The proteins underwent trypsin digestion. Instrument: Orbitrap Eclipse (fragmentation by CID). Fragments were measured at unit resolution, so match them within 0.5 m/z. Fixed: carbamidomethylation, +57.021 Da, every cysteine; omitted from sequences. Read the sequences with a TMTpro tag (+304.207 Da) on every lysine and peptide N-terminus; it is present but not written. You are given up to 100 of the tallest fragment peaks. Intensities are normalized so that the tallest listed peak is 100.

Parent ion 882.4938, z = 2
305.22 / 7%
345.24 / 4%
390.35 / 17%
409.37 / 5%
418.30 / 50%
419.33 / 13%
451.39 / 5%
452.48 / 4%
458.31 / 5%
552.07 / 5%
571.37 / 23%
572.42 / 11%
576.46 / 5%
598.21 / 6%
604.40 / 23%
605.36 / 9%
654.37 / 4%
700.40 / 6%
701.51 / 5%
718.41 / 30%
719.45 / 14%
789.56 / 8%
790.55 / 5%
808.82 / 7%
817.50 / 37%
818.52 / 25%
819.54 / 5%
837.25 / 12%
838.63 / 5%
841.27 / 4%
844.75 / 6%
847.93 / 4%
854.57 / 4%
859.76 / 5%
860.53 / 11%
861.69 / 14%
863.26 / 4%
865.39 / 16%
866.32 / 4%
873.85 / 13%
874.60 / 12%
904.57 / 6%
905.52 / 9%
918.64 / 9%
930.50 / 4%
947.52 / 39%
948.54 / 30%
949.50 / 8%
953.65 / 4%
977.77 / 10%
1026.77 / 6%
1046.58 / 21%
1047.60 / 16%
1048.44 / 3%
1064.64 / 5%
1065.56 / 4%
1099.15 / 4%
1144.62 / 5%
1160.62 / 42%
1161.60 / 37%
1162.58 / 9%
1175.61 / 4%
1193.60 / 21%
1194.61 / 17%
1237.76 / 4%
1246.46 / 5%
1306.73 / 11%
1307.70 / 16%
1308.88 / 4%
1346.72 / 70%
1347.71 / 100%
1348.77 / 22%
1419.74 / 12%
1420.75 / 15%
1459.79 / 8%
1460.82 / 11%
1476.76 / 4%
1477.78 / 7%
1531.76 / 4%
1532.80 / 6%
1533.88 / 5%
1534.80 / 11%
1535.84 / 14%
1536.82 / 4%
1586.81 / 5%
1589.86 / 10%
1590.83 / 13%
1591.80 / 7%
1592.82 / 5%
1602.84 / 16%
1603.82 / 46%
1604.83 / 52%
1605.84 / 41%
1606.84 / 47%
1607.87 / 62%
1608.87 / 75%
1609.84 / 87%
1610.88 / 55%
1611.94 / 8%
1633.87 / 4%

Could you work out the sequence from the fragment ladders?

Precursor record: m/z 882.4938 | charge 2+ | neutral mass 1762.973 Da.

The y ions, taken from the C-terminus, build up from water plus a proton (19.018):
y 345.24: +326.22 = possibly Y + Y
y 458.31: +113.07 = L/I
y 571.37: +113.06 = L/I
y 860.53: +289.16 = maybe C(+57.02) + E; order not shown
y 947.52: +86.99 = S
y 1046.58: +99.06 = V
y 1160.62: +114.04 = N
y 1346.72: +186.10 = W
What remains between the final y ion and the whole peptide (MH+)? 417.26 = L/I with the terminal +304.21

b-ion ladder, read starting at the N-terminus, from a single proton (1.007):
b1 418.30: +417.29 = L/I with the terminal +304.21
b2 604.40: +186.10 = W
b3 718.41: +114.01 = N
b4 817.50: +99.09 = V
b5 904.57: +87.07 = S
b6 1064.64: +160.07 = C(+57.02)
b7 1193.60: +128.96 = E
b8 1306.73: +113.13 = L/I
b9 1419.74: +113.01 = L/I
b10 1476.76: +57.02 = G
b11 1589.86: +113.10 = L/I
Mass difference, last b ion to MH+ minus H2O: 156.11 = R

The matched sequence, LWNVSCELLGIR, has a theoretical mass of 1762.972 Da. These steps cannot tell L from I.

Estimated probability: 99%
Fragment ions:
345.24	y3
458.31	y4
571.37	y5
860.53	y7
947.52	y8
1046.58	y9
1160.62	y10
1346.72	y11
418.30	b1
604.40	b2
718.41	b3
817.50	b4
904.57	b5
1064.64	b6
1193.60	b7
1306.73	b8
1419.74	b9
1476.76	b10
1589.86	b11
930.50	y8-NH3
1175.61	b7-H2O
1459.79	b10-NH3
390.35	a1
576.46	a2
789.56	a4
419.33	b1+i
572.42	y5+i
605.36	b2+i
719.45	b3+i
818.52	b4+i
948.54	y8+i
1047.60	y9+i
1065.56	b6+i
1161.60	y10+i
1194.61	b7+i
1590.83	b11+i